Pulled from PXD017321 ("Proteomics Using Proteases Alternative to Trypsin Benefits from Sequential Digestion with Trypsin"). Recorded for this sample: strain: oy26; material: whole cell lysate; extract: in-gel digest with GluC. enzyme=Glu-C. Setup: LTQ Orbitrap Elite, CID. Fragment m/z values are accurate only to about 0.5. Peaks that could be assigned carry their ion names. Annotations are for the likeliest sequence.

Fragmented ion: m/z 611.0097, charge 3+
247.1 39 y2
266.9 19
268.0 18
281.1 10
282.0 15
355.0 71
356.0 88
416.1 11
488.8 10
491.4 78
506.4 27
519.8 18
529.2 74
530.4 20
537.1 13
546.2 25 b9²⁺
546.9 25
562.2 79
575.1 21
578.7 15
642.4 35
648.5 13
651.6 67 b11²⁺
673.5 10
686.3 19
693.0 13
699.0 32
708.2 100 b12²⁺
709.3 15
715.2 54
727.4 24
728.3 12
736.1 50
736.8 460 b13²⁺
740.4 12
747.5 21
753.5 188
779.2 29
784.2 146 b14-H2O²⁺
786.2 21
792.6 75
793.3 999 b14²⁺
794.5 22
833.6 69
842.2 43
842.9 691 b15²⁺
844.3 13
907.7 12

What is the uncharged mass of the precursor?
Evaluating 3 × (m/z − 1.00728) gives 1830.007 Da.

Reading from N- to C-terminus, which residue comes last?
It is glutamate (E).

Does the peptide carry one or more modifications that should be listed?
Yes, report carbamidomethylation on C4.

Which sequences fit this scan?
IDFC[+57.0215]RKASIPILGLVE, 0.99

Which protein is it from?
Cytosolic Fe-S cluster assembly factor nbp35 (nbp35, O94442), residues 219 to 234.

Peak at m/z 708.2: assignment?
m/z 708.2 is b12²⁺: the first 12 residues (IDFCRKASIPIL), charge 2+.

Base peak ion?
m/z: 793.3 | Ion: b14²⁺ | Description: the first 14 residues (IDFCRKASIPILGL), charge 2+